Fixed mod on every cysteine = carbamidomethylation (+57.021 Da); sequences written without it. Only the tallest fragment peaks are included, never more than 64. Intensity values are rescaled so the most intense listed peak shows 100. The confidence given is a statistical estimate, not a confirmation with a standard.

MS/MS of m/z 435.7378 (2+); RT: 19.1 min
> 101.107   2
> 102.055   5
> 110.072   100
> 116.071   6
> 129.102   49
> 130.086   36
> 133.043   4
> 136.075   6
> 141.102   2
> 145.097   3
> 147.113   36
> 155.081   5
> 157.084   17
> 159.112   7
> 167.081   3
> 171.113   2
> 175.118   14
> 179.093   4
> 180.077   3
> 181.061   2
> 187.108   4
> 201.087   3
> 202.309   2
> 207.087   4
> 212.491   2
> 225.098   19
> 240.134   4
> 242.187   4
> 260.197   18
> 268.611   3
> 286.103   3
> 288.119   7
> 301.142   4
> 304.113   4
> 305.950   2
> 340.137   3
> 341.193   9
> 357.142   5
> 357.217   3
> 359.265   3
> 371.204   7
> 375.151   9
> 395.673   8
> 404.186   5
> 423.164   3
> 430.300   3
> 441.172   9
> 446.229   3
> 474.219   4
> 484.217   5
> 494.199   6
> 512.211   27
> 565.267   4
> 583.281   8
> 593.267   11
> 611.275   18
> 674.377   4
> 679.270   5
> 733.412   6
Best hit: HSSEAVLK (prob. 99%)
Formula: C37H63N11O13; Precursor mass error: +0.4 ppm; Share of listed intensity explained: 72%; Bonds covered: 6 of 7; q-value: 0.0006; Observed mass: 869.461 Da
Fragment ions: {"imm(K)": 101.107, "imm(E)": 102.055, "imm(H)": 110.072, "y1-H2O": 129.102, "y1-NH3": 130.086, "y1": 147.113, "int(AV)": 171.113, "int(EA)": 201.087, "b2-H2O": 207.087, "b2": 225.098, "y2-H2O": 242.187, "y2": 260.197, "int(SSE-H2O)": 286.103, "int(SEA)": 288.119, "int(SSE)": 304.113, "y3": 359.265, "int(SSEA)": 375.151, "b4-H2O": 423.164, "y4": 430.300, "b4": 441.172, "a5": 484.217, "b5-H2O": 494.199, "b5": 512.211, "a6": 583.281, "b6-H2O": 593.267, "b6": 611.275, "y7": 733.412}

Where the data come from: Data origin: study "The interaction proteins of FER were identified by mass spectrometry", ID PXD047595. The sample was taken from Arabidopsis thaliana. Protease for the digest: trypsin. Fragmentation: HCD; instrument: Q Exactive Plus.